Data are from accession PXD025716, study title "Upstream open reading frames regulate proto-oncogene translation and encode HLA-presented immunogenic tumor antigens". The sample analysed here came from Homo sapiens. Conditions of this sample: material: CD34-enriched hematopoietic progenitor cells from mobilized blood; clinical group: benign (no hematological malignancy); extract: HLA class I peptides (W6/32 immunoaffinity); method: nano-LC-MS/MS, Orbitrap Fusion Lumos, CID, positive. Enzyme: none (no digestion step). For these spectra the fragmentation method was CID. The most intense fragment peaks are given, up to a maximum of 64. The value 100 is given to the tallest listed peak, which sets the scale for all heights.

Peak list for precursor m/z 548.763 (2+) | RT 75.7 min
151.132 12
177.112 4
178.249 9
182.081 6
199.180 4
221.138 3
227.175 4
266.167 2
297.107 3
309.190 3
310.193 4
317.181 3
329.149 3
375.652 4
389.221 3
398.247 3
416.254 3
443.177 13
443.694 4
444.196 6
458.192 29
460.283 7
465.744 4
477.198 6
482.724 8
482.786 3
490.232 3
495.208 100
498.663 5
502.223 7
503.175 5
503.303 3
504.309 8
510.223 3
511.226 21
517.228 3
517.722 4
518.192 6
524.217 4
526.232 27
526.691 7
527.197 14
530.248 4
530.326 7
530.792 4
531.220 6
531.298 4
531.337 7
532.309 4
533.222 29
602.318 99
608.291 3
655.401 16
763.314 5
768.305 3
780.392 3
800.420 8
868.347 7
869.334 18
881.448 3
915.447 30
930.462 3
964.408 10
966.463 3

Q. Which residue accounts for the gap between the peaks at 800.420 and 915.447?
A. The two peaks differ by 115.027; this matches aspartate (D), residue mass 115.027.

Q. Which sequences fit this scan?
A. YPDLLPTDY
Match probability: 99%

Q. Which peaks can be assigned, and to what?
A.
m/z 182.081: y1
m/z 297.107: y2
m/z 495.208: y4
m/z 608.291: y5
m/z 602.318: b5
m/z 800.420: b7
m/z 915.447: b8
m/z 477.198: y4-H2O

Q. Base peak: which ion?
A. mz=495.208; ion=y4; description=the last 4 residues (PTDY), charge 1+